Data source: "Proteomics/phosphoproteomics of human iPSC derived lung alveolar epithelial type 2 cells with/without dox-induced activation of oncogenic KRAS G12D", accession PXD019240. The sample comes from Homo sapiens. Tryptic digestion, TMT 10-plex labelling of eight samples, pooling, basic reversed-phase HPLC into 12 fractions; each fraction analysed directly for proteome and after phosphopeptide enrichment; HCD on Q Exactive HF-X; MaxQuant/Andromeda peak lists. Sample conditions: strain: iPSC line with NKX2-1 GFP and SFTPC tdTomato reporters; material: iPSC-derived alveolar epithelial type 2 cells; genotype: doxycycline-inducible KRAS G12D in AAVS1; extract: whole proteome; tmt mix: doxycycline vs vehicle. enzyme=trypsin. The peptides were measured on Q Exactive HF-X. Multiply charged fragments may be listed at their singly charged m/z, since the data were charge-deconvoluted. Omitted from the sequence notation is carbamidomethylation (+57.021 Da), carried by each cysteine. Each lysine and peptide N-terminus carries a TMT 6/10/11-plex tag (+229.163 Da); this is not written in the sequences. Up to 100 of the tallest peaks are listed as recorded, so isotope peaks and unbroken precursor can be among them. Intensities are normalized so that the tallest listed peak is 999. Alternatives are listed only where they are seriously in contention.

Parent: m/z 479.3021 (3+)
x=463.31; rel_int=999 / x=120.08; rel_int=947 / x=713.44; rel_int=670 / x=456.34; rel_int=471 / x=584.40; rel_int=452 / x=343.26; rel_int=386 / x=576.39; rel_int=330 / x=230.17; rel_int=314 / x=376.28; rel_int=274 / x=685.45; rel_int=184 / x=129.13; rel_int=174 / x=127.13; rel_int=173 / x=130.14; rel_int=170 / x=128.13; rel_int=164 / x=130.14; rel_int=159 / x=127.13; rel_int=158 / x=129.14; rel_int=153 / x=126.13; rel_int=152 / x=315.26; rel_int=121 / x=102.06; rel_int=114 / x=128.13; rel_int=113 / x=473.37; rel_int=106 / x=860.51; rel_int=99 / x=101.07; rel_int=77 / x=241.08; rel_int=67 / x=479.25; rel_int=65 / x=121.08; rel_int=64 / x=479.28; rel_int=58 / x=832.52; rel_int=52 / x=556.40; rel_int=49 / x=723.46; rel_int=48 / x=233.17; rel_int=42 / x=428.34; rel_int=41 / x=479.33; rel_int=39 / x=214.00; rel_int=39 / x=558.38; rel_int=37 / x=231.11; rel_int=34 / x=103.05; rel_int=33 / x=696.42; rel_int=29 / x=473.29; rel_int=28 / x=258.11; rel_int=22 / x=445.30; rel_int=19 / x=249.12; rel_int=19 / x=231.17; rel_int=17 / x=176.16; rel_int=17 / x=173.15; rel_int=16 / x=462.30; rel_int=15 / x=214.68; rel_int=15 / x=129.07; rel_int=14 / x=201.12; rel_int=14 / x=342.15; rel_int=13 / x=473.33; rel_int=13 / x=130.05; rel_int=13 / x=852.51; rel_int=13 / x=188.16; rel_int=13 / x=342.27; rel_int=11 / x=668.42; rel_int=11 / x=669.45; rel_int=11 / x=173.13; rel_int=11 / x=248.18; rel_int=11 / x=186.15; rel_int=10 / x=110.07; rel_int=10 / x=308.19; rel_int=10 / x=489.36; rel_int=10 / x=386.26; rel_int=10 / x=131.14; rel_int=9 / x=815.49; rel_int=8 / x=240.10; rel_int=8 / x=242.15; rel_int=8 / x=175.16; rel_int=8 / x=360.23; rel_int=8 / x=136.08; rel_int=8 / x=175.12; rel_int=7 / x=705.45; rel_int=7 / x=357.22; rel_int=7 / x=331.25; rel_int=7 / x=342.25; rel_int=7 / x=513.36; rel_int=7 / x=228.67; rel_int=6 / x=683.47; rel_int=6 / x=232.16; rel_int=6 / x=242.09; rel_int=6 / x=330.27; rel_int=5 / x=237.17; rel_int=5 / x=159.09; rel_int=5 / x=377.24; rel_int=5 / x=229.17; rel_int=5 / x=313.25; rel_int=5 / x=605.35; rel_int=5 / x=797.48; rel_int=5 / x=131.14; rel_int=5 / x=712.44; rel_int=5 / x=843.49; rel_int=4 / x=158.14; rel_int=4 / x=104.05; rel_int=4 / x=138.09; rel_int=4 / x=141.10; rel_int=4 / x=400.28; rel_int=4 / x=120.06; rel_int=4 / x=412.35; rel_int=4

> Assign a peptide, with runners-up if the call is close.
IIQEFLSK
Reliability: near certain, 99%

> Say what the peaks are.
101.07 Q immonium, 102.06 E immonium, 120.08 F immonium, 121.08 F immonium M+1, 126.13 reporter ion, 127.13 reporter ion, 127.13 reporter ion, 128.13 reporter ion, 128.13 reporter ion, 129.13 reporter ion, 129.14 reporter ion, 130.14 reporter ion, 130.14 reporter ion, 131.14 reporter ion, 131.14 reporter ion, 173.13 internal-LS-CO, 201.12 internal-LS, 230.17 tag ion, 231.17 tag ion M+1, 232.16 y2 2+, 240.10 internal-QE-H2O, 242.15 internal-IQ, 258.11 internal-QE, 315.26 a1, 343.26 b1, 376.28 y1, 428.34 a2, 445.30 y2-H2O, 456.34 b2, 463.31 y2, 556.40 a3, 558.38 y3-H2O, 576.39 y3, 584.40 b3, 685.45 a4, 696.42 b4-NH3, 705.45 y4-H2O, 713.44 b4, 723.46 y4, 832.52 a5, 843.49 b5-NH3, 852.51 y5, 860.51 b5